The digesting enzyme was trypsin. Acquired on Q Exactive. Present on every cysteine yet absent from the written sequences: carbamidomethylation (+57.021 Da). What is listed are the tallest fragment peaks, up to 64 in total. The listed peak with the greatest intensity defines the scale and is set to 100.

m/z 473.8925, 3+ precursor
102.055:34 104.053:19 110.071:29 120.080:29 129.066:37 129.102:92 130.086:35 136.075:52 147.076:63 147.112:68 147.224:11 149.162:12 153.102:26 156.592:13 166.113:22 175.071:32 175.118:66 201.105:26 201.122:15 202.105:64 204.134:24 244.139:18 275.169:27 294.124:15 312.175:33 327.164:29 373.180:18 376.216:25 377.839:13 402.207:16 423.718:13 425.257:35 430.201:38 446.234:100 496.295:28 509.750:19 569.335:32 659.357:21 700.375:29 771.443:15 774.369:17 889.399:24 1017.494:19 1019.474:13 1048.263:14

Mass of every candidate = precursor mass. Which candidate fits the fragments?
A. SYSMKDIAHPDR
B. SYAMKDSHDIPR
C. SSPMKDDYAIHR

SSPMKDDYAIHR, choice C.

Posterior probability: 99%
Marked peaks: 104.05 is Imm-M, 110.07 is Imm-H, 136.08 is Imm-Y, 147.08 is a2, 156.59 is y2 2+, 175.07 is b2, 175.12 is y1, 312.18 is y2, 425.26 is y3, 496.30 is y4, 659.36 is y5, 774.37 is y6, 889.40 is y7, 1017.49 is y8